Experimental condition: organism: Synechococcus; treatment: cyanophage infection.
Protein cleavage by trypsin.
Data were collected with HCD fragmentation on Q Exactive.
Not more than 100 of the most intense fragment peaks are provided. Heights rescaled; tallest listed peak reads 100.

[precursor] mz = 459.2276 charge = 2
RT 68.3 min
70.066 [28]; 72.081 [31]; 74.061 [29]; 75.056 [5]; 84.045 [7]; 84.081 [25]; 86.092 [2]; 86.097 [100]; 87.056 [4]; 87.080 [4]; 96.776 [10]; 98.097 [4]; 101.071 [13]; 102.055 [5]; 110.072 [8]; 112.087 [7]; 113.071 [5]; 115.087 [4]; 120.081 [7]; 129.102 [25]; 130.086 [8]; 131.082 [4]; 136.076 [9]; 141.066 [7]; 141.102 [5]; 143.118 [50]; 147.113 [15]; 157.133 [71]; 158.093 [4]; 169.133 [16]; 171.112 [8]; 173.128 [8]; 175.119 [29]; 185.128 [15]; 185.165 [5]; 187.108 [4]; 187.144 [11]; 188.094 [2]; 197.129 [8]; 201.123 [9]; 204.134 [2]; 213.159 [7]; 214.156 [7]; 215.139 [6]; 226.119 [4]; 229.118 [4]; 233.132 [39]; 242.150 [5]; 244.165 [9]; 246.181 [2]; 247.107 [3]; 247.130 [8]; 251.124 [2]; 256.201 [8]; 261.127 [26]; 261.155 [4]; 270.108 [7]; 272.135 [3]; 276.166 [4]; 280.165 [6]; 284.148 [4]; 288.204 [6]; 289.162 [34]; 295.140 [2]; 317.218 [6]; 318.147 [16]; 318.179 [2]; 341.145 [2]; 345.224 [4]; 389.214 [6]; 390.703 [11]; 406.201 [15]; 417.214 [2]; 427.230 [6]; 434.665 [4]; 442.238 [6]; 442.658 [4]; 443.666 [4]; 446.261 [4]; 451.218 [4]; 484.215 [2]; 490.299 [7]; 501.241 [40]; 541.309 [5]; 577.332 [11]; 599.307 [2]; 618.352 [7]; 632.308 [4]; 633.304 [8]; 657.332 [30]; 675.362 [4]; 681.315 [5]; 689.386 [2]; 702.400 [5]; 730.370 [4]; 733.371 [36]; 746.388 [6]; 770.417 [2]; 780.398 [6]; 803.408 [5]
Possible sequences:
1. M(+15.99)LGVPDNR 99%
Modifications: oxidation on M1
Elemental formula: C37H64N12O13S
Theoretical neutral mass: 916.4437 Da
Backbone bonds with an ion: 6 of 7
Observed mass: 916.441 Da
Stretches of unproven order: P5-D6
Assigned peaks: 70.066 imm(P), 72.081 imm(V), 86.097 imm(L/I), 87.056 imm(N), 112.087 imm(R-NH3), 158.093 y1-NH3, 175.119 y1, 197.129 b2-CH4SO, 233.132 a2, 251.124 y4++, 261.127 b2, 272.135 y2-NH3, 289.162 y2, 318.147 b3, 417.214 b4, 427.230 p-CH4SO++, 484.215 y4-NH3, 501.241 y4, 657.332 y6, 770.417 y7